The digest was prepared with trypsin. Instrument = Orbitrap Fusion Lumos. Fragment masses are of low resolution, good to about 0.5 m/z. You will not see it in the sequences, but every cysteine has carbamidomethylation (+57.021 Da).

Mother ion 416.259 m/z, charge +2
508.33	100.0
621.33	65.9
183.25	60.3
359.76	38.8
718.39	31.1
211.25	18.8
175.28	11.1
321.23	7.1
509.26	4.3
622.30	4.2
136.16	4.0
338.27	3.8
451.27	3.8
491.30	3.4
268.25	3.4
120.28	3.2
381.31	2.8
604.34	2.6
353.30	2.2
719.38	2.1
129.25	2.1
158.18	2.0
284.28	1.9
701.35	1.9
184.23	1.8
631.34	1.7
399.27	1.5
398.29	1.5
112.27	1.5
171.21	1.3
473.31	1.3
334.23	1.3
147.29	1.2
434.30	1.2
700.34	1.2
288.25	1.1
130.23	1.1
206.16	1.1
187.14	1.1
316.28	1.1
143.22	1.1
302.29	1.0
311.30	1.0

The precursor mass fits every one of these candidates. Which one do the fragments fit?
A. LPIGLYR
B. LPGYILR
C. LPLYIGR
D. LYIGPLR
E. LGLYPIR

The answer is A, LPIGLYR.

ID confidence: very high, 99%
Peaks accounted for:
imm. Y	136.16
y1	175.28
a2	183.25
b2	211.25
y2-17	321.23
y2	338.27
a4	353.30
y6(2+)	359.76
b4	381.31
y3	451.27
y4-17	491.30
y4	508.33
y4 M+1	509.26
y5-17	604.34
y5	621.33
y5 M+1	622.30
y6	718.39
y6 M+1	719.38